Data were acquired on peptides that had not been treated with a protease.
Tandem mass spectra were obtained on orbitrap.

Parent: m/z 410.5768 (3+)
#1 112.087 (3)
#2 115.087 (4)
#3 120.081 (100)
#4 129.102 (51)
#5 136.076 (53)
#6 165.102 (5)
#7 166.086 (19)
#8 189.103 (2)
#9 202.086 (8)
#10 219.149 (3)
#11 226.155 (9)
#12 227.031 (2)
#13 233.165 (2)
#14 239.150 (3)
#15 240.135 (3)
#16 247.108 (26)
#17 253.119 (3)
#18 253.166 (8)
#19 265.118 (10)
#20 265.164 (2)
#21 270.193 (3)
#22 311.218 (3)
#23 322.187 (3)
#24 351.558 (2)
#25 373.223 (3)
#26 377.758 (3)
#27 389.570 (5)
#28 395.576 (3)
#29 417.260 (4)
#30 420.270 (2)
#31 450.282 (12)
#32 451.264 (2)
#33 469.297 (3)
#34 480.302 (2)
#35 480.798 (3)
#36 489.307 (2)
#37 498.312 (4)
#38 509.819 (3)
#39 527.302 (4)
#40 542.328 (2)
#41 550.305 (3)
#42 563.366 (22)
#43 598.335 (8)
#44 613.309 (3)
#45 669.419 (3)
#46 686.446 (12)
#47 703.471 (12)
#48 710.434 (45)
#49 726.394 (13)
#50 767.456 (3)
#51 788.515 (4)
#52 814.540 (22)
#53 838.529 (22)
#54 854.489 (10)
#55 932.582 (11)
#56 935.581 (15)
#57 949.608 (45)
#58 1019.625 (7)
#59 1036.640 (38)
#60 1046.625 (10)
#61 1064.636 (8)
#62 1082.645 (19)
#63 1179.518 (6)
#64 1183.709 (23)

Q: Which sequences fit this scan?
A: IRFLRKYSF, probability 0.99

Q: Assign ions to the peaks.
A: {"120.081": "imm F", "136.076": "imm Y", "1036.640": "a8", "814.540": "b6", "166.086": "y1", "686.446": "b5", "1046.625": "b8-H2O", "1064.636": "b8", "253.166": "b2-NH3", "417.260": "b3", "480.798": "b7-NH3²⁺", "112.087": "imm R-NH3", "669.419": "b5-NH3", "270.193": "b2", "253.119": "y2", "550.305": "y8-NH3²⁺", "489.307": "b7²⁺", "480.302": "b7-H2O²⁺"}
Probably mixed in: EYPKFLKRF, charge 3, m/z 409.90; its peaks: y2 322.187, y3 450.282, y4 563.366, y5 710.434, y6 838.529, y7 935.581